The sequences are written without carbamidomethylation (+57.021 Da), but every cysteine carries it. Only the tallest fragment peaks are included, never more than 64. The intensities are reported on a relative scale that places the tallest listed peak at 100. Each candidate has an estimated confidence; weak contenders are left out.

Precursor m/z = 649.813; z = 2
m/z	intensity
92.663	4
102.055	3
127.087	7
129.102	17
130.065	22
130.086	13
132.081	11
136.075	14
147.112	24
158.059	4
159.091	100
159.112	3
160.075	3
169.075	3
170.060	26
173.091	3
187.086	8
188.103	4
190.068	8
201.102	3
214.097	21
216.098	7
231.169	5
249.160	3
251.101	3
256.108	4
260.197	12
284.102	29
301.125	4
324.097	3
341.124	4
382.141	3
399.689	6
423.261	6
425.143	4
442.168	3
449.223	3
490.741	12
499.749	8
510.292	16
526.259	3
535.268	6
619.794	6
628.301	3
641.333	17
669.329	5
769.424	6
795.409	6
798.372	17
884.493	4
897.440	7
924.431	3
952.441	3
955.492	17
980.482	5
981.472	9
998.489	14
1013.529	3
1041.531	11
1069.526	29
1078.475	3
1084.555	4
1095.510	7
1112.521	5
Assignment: WNGEK(+43.01)MSYLK (confidence 0.70)
Explained peaks: imm(E) 102.055, y1-18 129.102, y1-17 130.086, imm(Y) 136.075, y1 147.112, imm(W) 159.091, internal SY 251.101, y2 260.197, b2-17 284.102, b2 301.125, b3-17 341.124, internal MSY 382.141, y3 423.261, y8-18^2+ 490.741, y8^2+ 499.749, y4 510.292, y5 641.333, y6-17 795.409, y8-18 980.482, y8-17 981.472, y8 998.489, y9-17 1095.510, y9 1112.521

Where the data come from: The sample was prepared from Homo sapiens. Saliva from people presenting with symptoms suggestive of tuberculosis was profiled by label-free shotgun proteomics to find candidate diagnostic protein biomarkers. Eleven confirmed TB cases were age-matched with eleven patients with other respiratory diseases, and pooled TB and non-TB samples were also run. Experimental condition: material: saliva. Protease used: trypsin. Mass spectrometer: Q Exactive. Fragmentation method: HCD.